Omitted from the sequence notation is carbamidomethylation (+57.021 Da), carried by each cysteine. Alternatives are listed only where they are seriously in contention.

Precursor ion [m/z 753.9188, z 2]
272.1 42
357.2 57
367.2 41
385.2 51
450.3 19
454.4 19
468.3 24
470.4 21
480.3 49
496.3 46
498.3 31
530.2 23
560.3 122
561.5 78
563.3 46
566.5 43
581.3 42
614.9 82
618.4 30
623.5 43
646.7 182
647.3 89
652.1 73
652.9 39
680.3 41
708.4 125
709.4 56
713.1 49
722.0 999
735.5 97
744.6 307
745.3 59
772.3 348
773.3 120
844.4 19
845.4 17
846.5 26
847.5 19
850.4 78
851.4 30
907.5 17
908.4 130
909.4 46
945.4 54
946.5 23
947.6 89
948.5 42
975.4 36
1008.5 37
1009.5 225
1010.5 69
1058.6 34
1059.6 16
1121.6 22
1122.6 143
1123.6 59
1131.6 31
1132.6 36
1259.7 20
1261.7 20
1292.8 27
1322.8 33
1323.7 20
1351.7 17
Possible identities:
  TIGILTK(+8.01)PDLM(+15.99)DR(+10.01) (very high)
Modified residues: a heavy SILAC label on K7, oxidation on M11 and a heavy SILAC label on R13
Molecular formula: C52[13C]12H113N11[15N]6O21S
Calculated monoisotopic mass: 1505.8242 Da
Bond coverage: 8 of 12
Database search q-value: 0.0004
From protein: Interferon-induced GTP-binding protein Mx2 (MX2, P20592)
Protein positions: 289-301
Measured neutral mass: 1505.823 Da
Order not fixed by the main ion series: T1-I2, P8-D9, L10-D12
Fragment assignments: y4 (560.3), y6 (772.3), y7 (908.4), y8 (1009.5), y9 (1122.6), y10++ (618.4), y11 (1292.8), y11++ (646.7), b3 (272.1), b4 (385.2), b5 (498.3), b7 (735.5), b9 (947.6), b12 (1322.8), b4-H2O (367.2), b5-H2O (480.3), b6-H2O (581.3), a4 (357.2), a5 (470.4), prec-H2O++ (744.6), y6 13C (773.3), y7 13C (909.4), b9 13C (948.5), y8 13C (1010.5), y9 13C (1123.6), b12 13C (1323.7)

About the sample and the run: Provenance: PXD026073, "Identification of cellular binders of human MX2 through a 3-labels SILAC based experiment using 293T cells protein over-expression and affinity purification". Sample: Homo sapiens. Sample details: strain: 293T; material: cell lysate; extract: streptavidin affinity purification. Protease for the digest: trypsin. Run on LTQ Orbitrap Velos. Fragment masses are of low resolution, good to about 0.5 m/z.